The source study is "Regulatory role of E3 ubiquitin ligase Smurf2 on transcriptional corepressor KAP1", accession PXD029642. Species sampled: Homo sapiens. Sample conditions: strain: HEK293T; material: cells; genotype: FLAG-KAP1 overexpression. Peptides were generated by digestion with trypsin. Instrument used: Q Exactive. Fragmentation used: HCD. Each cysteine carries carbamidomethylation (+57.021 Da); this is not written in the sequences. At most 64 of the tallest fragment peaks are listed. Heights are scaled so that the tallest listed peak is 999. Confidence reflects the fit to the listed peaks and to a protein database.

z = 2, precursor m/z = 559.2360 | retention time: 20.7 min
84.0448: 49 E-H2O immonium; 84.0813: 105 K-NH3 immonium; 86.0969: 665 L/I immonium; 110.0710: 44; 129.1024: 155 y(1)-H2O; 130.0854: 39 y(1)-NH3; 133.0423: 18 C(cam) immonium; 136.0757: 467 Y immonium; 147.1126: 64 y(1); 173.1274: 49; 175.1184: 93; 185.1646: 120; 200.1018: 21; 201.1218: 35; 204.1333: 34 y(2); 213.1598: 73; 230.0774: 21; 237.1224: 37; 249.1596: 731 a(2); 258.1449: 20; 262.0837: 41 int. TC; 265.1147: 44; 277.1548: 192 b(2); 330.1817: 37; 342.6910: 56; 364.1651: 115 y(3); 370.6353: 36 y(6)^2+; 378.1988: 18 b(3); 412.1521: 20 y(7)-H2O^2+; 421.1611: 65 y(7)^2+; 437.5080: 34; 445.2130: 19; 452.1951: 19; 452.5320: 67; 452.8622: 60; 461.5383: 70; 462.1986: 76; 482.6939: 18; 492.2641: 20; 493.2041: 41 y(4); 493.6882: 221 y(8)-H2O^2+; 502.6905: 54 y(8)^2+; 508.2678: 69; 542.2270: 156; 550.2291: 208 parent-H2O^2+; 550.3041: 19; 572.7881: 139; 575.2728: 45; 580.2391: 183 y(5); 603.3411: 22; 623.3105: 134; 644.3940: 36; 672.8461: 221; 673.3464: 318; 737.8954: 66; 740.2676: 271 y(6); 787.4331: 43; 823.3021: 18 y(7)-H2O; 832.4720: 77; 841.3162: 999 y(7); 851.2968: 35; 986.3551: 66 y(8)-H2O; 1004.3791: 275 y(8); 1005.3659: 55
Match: IYTCSECGK (confidence 80%); else LYTCSECGK (confidence 20%)
Leucine and isoleucine cannot be told apart here.
Observed mass: 1116.457 Da